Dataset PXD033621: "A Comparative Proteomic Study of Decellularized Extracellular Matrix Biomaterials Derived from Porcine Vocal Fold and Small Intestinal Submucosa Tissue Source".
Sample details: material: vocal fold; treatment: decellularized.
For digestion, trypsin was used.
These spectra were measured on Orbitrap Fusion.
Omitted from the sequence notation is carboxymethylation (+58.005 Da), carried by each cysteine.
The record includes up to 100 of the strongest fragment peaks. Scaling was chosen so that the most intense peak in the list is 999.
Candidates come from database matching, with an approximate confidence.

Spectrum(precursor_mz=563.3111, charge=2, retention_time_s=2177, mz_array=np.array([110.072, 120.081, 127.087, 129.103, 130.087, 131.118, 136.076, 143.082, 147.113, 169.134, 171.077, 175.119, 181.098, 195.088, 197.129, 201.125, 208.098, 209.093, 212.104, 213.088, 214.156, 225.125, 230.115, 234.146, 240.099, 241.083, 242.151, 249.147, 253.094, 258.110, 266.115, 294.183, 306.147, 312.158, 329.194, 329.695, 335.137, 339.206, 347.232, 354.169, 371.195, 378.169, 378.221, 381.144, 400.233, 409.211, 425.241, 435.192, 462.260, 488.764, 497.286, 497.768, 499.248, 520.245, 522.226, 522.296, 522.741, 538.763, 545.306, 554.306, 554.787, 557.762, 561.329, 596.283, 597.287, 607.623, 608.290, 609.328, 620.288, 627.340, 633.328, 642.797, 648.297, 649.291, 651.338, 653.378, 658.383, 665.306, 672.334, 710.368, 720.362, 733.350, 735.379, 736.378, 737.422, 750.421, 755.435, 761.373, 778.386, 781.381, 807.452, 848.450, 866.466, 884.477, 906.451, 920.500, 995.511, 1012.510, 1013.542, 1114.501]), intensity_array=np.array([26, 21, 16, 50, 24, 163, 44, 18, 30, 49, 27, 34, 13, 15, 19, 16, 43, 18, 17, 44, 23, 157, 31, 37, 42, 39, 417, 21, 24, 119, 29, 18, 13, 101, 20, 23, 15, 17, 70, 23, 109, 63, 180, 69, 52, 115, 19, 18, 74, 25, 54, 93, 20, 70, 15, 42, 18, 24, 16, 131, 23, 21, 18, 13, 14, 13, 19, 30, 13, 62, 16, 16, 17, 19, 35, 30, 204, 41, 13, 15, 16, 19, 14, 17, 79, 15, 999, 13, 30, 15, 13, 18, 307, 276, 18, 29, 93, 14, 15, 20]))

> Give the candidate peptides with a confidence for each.
IQEPPVDLSK
Probability correct: 99%
Not ruled out: none close

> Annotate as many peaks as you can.
147.11  y1
234.15  y2
347.23  y3
462.26  y4
561.33  y5
658.38  y6
329.70  y6++
755.44  y7
378.22  y7++
884.48  y8
242.15  b2
371.20  b3
129.10  y1-H2O
130.09  y1-NH3
737.42  y7-H2O
866.47  y8-H2O
995.51  y9-NH3
497.77  y9-H2O++
225.13  b2-NH3
354.17  b3-NH3
214.16  a2
554.31  parent-H2O++
169.13  internal PV-CO
197.13  internal PV
201.13  internal LS
230.12  internal QE-CO
240.10  internal QE-H2O
258.11  internal QE
294.18  internal PPV
312.16  internal PVD
409.21  internal PPVD
425.24  internal PVDL
522.30  internal PPVDL
609.33  internal PPVDLS